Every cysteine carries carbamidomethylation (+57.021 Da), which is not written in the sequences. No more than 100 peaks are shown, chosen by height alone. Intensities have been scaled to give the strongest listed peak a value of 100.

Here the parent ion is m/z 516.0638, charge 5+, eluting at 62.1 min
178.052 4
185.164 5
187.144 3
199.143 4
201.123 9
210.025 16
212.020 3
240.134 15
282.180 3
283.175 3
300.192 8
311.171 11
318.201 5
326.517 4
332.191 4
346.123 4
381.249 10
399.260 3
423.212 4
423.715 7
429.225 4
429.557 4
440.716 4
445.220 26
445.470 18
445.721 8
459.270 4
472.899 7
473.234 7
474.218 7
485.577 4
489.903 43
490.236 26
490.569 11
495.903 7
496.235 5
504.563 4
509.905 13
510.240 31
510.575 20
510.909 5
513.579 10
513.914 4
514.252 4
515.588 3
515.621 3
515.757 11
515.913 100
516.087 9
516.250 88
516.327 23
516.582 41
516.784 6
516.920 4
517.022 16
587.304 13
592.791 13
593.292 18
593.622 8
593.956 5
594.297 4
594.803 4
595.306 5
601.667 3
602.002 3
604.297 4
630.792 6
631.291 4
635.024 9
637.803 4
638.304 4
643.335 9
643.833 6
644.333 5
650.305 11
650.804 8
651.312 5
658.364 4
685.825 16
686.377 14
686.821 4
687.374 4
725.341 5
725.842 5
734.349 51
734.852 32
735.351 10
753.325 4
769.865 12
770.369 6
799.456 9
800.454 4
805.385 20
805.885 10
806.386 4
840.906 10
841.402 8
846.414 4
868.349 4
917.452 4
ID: VIKTDELPAAAPADSAREHGSQAGGK (highly likely, 90%)
Calculated mass: 2575.2990 Da | Precursor mass error: -6.4 ppm | Intensity explained: 39% | Bonds covered: 11 of 25 | Taxon: Mus musculus | Residues whose order the peaks leave open: V1-E6, S15-H19, G20-Q22, A23-K26
Annotation: 332.19: y4, 604.30: y7 +GSQ, 592.79: y12++, 650.31: y13++ +D, 685.83: y14++ +A, 734.35: y15++ +P, 489.90: y15+++, 769.87: y16++ +A, 513.58: y16+++, 805.39: y17++ +A, 840.91: y18++ +A, 593.29: y19+++ +P, 686.38: b6, 799.46: b7 +L, 725.34: y15-H2O++, 725.84: y15-NH3++, 185.16: a2, 240.13: int PAA, 282.18: int LPA, 311.17: int PAAA, 346.12: int TDE, 423.21: int REH, 474.22: int KTDE, 490.24: y15+++ isotope, 490.57: y15+++ 2nd isotope, 513.91: y16+++ isotope, 514.25: y16+++ 2nd isotope, 593.62: y19+++ isotope, 593.96: y19+++ 2nd isotope, 650.80: y13++ isotope, 734.85: y15++ isotope, 735.35: y15++ 2nd isotope, 770.37: y16++ isotope, 800.45: b7 isotope, 805.89: y17++ isotope, 806.39: y17++ 2nd isotope, 841.40: y18++ isotope

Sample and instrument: Species in the dataset: Homo sapiens and Mus musculus. Digestion of the proteins employed trypsin. Analysis was carried out on Q Exactive.